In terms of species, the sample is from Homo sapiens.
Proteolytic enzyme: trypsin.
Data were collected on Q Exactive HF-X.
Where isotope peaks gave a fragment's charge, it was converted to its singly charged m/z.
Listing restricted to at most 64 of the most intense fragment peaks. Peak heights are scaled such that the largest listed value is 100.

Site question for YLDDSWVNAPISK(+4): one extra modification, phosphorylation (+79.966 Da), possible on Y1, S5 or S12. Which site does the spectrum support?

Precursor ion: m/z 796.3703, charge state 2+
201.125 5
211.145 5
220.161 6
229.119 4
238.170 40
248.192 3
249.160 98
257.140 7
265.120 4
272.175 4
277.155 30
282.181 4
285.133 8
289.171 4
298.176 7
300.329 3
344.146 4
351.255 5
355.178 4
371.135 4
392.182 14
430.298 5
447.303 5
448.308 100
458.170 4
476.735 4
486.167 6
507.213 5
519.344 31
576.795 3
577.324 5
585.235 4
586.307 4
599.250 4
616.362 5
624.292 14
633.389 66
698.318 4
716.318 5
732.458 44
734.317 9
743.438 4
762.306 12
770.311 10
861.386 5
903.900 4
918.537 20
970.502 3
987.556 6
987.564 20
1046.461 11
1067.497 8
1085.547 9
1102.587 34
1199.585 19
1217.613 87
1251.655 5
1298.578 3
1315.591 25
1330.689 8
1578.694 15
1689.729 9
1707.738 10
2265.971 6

Putting the modification on S5 matches b2 at 277.155, b3 at 392.182 and y11 at 1315.591; putting it on Y1 does not. For y4 at 448.308, y6 at 633.389 and y7 at 732.458, S5 gives a match and placement on S12 gives none. The modification lies on S5, hence YLDDS(ph)WVNAPISK(+4).

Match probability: 0.99
Identified fragments:
y2: 238.170
y3: 351.255
y4: 448.308
y5: 519.344
y6: 633.389
y7: 732.458
y8: 918.537
y11: 1315.591
b2: 277.155
b3: 392.182
b4: 507.213
y2-H2O: 220.161
y4-H2O: 430.298
y6-NH3: 616.362
y9-H3PO4: 987.556
y10-H3PO4: 1102.587
y11-H3PO4: 1217.613
y12-H3PO4: 1330.689
b6-H3PO4: 762.306
b7-H3PO4: 861.386
b9-H3PO4: 1046.461
a2: 249.160
int. IS: 201.125
int. PI: 211.145
int. LD: 229.119
int. API: 282.181
int. PIS: 298.176
int. LDD: 344.146